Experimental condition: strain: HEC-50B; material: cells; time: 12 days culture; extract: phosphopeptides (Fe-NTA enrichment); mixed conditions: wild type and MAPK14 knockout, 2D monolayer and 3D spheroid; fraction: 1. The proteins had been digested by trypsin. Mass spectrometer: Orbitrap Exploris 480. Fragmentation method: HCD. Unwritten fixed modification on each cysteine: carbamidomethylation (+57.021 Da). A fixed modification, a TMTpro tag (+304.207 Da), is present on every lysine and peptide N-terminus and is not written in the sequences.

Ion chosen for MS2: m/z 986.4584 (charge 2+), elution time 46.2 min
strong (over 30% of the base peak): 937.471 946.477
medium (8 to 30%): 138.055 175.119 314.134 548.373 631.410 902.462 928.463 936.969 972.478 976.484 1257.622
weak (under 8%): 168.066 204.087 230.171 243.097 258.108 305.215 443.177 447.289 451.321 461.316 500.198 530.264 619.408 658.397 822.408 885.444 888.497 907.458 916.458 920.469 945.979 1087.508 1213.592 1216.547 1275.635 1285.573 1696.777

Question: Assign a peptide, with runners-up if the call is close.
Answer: {"RQS(ph)EDSTFYLGER": 0.99}

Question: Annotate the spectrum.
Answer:
- y(1), 175.119
- tag ion, 305.215
- b(1), 461.316
- b(3)-H3PO4, 658.397
- y(7), 885.444
- b(5)-H3PO4, 902.462
- precursor-H3PO4++, 937.471
- y(8), 972.478
- y(9), 1087.508
- y(10), 1216.547
- y(11)-H3PO4, 1285.573

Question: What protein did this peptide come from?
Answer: Ceruloplasmin (CP, P00450), residues 720 to 732.